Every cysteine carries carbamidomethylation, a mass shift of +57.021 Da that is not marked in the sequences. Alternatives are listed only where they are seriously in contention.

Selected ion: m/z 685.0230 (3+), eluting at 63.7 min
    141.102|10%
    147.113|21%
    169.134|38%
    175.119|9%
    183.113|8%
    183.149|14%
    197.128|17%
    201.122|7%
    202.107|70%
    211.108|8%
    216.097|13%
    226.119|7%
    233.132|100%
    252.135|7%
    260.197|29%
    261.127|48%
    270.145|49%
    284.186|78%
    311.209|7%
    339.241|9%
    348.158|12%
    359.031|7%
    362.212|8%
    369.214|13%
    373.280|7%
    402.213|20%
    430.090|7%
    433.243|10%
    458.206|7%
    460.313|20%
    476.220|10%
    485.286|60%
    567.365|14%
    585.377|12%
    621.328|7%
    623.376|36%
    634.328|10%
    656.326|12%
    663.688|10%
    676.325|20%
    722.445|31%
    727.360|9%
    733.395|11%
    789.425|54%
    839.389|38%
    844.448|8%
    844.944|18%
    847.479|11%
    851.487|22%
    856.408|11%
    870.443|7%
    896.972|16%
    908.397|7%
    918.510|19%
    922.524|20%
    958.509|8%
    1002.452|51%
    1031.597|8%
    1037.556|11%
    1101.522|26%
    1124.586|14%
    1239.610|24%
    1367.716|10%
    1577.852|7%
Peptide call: M[Oxidation]LSQPLKDSDAEVYSIIK, probability 0.99
Molecular formula: C90H149N21O31S; Monoisotopic mass: 2052.0449 Da; Matched intensity: 47%; Backbone bonds with an ion: 15 of 17; Protein's organism: Mus musculus; Order not shown by the fragments: M1-L2, P5-L6
Fragment ions: 147.11: y1 | 183.11: internal LS-18 | 197.13: b2-64 | 201.12: internal LS | 216.10: internal SQ | 226.12: internal QP | 233.13: a2 | 260.20: y2 | 261.13: b2 | 339.24: internal PLK | 348.16: b3 | 373.28: y3 | 458.21: b4-18 | 460.31: y4 | 476.22: b4 | 623.38: y5 | 656.33: internal PLKDSD | 663.69: parent-64^3+ | 722.45: y6 | 789.43: y14^2+ | 844.45: y15-18^2+ | 844.94: y15-17^2+ | 851.49: y7 | 896.97: y16^2+ | 922.52: y8 | 1037.56: y9 | 1124.59: y10 | 1239.61: y11 | 1367.72: y12 | 1577.85: y14

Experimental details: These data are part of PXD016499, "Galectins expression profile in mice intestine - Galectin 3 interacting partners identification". The sample was prepared from Mus musculus. Sample details: strain: C57BL/6; material: jejunum enterocytes. enzyme=trypsin. Method used for fragmentation: HCD.